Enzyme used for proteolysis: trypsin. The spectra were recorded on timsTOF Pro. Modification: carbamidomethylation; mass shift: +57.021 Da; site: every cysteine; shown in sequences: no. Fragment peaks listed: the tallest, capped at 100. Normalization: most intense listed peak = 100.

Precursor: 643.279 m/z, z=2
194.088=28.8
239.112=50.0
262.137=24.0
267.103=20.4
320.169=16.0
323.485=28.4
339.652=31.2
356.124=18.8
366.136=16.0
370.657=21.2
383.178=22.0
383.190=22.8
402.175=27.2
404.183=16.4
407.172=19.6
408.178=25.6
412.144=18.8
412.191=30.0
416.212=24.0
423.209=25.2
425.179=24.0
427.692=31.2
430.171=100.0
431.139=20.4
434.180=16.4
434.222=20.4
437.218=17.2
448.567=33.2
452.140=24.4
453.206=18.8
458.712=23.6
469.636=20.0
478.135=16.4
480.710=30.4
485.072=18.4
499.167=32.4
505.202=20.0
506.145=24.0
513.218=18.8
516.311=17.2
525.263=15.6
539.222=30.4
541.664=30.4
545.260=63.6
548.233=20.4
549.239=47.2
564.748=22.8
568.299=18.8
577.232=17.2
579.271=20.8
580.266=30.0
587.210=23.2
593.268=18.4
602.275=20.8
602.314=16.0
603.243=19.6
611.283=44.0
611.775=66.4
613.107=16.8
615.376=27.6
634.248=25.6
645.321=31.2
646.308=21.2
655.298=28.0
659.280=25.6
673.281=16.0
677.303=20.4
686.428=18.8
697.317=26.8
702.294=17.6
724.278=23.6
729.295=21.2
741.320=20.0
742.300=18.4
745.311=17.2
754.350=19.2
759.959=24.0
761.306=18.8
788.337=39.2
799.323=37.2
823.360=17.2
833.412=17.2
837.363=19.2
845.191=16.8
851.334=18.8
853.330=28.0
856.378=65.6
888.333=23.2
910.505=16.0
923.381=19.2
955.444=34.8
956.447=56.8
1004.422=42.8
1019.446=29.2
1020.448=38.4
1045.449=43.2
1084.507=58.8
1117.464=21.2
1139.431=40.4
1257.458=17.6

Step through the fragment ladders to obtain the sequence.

The 2+ precursor at m/z 643.279 corresponds to a neutral mass of 1284.543 Da.

y series read C-terminus first; origin at water plus a proton (19.018):
y2 262.137: +243.119 = possibly D + K, or G + W, or R + S
y4 434.222: +172.085 = possibly A + T
y 856.378: +422.156 = an unread stretch
y 1019.446: +163.068 = Y
Remaining mass between the last y ion and MH+: 266.10 = possibly E + H

The b-ion series, read from the N-terminus, with a start of 1.007 (one proton):
b2 267.103: +266.096 = possibly E + H
b3 430.171: +163.068 = Y
b4 577.232: +147.061 = F
b5 724.278: +147.046 = M(+15.99)
b7 923.381: +199.103 = possibly A + Q
From the final b ion to the full peptide (MH+, water subtracted): 344.16 = an unread stretch

Across the two ladders, b 724.278 to the complement of y 434.222: 128.06 = Q
Across the two ladders, b 923.381 to the complement of y 434.222: 71.04 = A
Across the two ladders, b 923.381 to the complement of y 262.137: 101.04 = T

Sequence with mass gaps: [266.096]YFM(ox)QAT[243.119].

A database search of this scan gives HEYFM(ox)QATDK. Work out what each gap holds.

The gap of 266.096 is HE, calculated 266.102.
The gap of 243.119 is DK, calculated 243.122.
Peptide mass: 1284.544 Da (calculated).

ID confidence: 99%
Labelled peaks: y2 262.137 | y4 434.222 | y7 856.378 | y8 1019.446 | b2 267.103 | b3 430.171 | b4 577.232 | b5 724.278 | b7 923.381 | b9 1139.431 | y4-H2O 416.212 | y5-NH3 545.260 | y6-CH4SO 645.321 | y8-CH4SO 955.444 | b6-CH4SO 788.337 | a2 239.112 | a3 402.175 | a4 549.239